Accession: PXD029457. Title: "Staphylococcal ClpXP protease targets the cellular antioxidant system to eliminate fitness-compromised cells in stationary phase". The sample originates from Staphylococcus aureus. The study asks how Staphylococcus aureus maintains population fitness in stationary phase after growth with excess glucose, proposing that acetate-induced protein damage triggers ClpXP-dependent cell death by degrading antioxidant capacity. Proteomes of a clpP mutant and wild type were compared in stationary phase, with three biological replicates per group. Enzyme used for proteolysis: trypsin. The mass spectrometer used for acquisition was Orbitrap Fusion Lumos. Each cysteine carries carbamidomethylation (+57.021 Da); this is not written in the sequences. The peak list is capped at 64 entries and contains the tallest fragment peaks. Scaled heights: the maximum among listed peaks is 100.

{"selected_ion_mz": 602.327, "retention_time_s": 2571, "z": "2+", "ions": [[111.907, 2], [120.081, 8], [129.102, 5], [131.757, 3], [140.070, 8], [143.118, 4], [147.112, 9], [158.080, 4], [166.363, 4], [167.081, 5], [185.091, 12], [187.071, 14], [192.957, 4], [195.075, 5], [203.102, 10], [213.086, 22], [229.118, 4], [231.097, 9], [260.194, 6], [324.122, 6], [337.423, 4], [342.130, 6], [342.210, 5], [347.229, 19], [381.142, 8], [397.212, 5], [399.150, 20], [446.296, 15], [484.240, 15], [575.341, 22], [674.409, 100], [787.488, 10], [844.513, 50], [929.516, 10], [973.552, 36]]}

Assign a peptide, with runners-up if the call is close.
ETEGIVEVSIK (0.99)

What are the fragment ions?
147.11 → y1
260.19 → y2
347.23 → y3
446.30 → y4
575.34 → y5
674.41 → y6
787.49 → y7
844.51 → y8
973.55 → y9
231.10 → b2
129.10 → y1-H2O
213.09 → b2-H2O
342.13 → b3-H2O
399.15 → b4-H2O
203.10 → a2
187.07 → int(EG)
229.12 → int(VE)

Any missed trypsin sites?
Missed sites: 0.